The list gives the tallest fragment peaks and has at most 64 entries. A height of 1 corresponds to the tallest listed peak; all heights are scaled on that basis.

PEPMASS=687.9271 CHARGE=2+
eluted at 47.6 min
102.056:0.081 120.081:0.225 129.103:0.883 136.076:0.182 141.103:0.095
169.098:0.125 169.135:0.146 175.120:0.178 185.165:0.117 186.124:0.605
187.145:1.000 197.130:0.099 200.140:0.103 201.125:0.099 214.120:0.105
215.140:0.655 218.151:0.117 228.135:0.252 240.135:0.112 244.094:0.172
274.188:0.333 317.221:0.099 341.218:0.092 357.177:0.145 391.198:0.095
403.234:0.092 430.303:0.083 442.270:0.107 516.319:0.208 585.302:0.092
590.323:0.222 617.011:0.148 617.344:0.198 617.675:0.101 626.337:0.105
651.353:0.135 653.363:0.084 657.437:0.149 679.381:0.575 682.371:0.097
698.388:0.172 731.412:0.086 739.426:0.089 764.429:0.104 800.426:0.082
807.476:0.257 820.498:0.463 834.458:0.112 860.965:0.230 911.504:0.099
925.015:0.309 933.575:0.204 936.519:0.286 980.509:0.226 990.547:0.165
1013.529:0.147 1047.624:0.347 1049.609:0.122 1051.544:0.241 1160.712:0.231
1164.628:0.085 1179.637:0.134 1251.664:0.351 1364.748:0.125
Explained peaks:
  218.151 y_2
  317.221 y_3
  430.303 y_4
  657.437 y_6
  820.498 y_7
  933.575 y_8
  1047.624 y_9
  1160.712 y_10
  215.140 b_2
  442.270 b_4
  129.103 y_1-H2O
  200.140 y_2-H2O
  201.125 y_2-NH3
  197.130 b_2-H2O
  187.145 a_2
  341.218 int. LLN
  391.198 int. NIY
  136.076 immonium Y
Candidates:
* TLLNIYNLLVAK (99%)
Mods: none
Chemical formula: C65H111N15O17
Monoisotopic mass: 1373.8282 Da
Mass error: +8.3 ppm
Intensity explained: 38%
Cleavages seen: 8 of 11
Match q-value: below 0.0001
Protein match: non-specific serine/threonine protein kinase (MMP0604, Q6LZM0)
Residues: 46-57
Species: Methanococcus maripaludis
Neutral mass: 1373.840 Da
Stretches of unproven order: T1-L2, N7-L8, A11-K12
Another precursor seems to contribute: NVKDQLISDIEKYLEVR (3+, m/z 688.05): y_1 175.120, b_2 214.120, y_2 274.188, y_3 403.234, y_4 516.319, b_5 585.302, y_5 679.381, b_6 698.388, y_6 807.476, y_7 936.519, b_9 1013.529, y_8 1049.609, y_9 1164.628, y_10 1251.664, y_11 1364.748

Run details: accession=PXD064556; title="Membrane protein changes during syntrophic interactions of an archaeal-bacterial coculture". Species in the dataset: Nitratidesulfovibrio vulgaris str. Hildenborough and Methanococcus maripaludis S2. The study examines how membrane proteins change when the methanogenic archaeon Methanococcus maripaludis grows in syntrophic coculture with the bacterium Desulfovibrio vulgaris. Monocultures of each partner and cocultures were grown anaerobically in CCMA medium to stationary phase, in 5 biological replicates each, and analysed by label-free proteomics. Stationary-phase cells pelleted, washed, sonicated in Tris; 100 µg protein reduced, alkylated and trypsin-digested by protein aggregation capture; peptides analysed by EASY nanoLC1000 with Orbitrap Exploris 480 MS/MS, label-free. The digest was prepared with trypsin. Acquisition: HCD on Orbitrap Exploris 480.